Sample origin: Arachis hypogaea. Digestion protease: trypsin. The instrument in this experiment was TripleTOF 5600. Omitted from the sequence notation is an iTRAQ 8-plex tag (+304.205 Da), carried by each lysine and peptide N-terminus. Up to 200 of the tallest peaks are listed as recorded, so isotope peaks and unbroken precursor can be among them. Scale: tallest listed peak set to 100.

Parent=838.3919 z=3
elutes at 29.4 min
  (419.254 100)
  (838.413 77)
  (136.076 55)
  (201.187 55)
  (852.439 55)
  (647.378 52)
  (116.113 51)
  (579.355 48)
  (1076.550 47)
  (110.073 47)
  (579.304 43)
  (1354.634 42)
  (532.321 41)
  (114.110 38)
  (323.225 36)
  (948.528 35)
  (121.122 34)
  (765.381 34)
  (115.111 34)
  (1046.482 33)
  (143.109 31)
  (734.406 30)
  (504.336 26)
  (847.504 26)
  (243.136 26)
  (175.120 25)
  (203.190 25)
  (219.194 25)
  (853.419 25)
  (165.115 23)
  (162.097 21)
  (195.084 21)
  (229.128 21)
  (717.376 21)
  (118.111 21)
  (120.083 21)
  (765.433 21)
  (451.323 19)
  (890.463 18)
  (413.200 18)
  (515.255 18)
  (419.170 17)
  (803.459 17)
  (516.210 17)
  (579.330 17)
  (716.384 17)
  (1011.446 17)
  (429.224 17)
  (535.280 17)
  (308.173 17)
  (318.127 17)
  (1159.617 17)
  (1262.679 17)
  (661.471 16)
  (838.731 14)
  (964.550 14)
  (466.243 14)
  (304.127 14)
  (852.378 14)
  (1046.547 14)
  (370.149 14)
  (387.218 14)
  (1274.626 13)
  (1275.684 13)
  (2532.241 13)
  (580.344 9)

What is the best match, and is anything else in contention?
NLDSLNDYDLGHSADYGLAR
Est. probability: 99%

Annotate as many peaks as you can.
419.254 [b1] | 838.413 [precursor(3+)] | 136.076 [Imm-Y] | 852.439 [y8] | 647.378 [b3] | 116.113 [reporter ion] | 1076.550 [b7] | 110.073 [Imm-H] | 1354.634 [b9] | 114.110 [reporter ion] | 121.122 [reporter ion] | 765.381 [y7] | 115.111 [reporter ion] | 1046.482 [y10] | 734.406 [b4] | 504.336 [a2] | 175.120 [y1] | 229.128 [y2-NH3] | 717.376 [b4-NH3] | 118.111 [reporter ion] | 579.330 [y5] | 716.384 [b4-H2O] | 308.173 [int(LGH)] | 1274.626 [y12]

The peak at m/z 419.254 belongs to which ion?
That peak, m/z 419.254, is b1: the first residue (N), charge 1+.

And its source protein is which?
C3H1-type domain-containing protein (Ahy_A03g010318, A0A445DLT5), residues 313 to 332.

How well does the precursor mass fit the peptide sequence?
The calculated m/z is 838.4118, so the error is -23.8 ppm.

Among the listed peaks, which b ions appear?
b1, b3, b4, b7 and b9.